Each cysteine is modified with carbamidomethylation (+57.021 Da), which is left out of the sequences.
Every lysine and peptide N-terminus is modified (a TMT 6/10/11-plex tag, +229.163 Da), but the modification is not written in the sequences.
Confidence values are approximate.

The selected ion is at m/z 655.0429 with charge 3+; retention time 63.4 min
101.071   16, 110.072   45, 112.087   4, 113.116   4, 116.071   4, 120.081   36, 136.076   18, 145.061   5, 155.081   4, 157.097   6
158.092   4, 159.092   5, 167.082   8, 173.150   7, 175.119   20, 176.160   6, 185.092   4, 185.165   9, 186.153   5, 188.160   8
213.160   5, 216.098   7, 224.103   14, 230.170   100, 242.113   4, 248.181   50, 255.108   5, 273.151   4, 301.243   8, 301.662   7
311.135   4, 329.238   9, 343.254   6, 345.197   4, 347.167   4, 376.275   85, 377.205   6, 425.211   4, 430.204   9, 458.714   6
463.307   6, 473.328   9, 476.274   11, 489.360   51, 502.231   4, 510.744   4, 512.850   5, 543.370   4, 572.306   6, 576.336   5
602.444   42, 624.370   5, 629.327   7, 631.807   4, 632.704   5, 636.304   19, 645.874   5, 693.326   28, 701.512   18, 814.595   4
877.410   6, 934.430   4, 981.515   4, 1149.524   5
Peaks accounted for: 376.275 (y1 +K), 489.360 (y2 +L), 602.444 (y3 +L), 701.512 (y4 +V), 814.595 (y5 +L), 377.205 (b1 +M(ox)), 476.274 (b2 +V), 636.304 (b3 +C), 693.326 (b4 +G), 877.410 (b6 +PS), 934.430 (b7 +G), 1149.524 (b9 +SQ), 572.306 (b3-CH4SO), 629.327 (b4-CH4SO), 224.103 (internal-GPS-H2O), 242.113 (internal-GPS), 101.071 (immonium Q), 230.170 (cleaved tag)
Proposed peptide: M(ox)VCGPSGSQLVLLK (confident)
Elemental formula: C80[13C]8H153N19[15N]2O24S2; Theoretical neutral mass: 1962.1048 Da; Precursor error: +1.1 ppm; Share of listed intensity explained: 52%; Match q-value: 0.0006; Observed mass: 1962.107 Da

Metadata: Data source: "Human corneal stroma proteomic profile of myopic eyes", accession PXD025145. Sample species: Homo sapiens. Sample details: run type: fraction series; material: corneal stroma tissue (surgical lenticule); clinical group: myopia; tmt channels: low myopia (3 pools) and high myopia (3 pools); fraction: fraction 14. The digest was prepared with trypsin. Mass spectrometer: Q Exactive. Fragmentation method: HCD.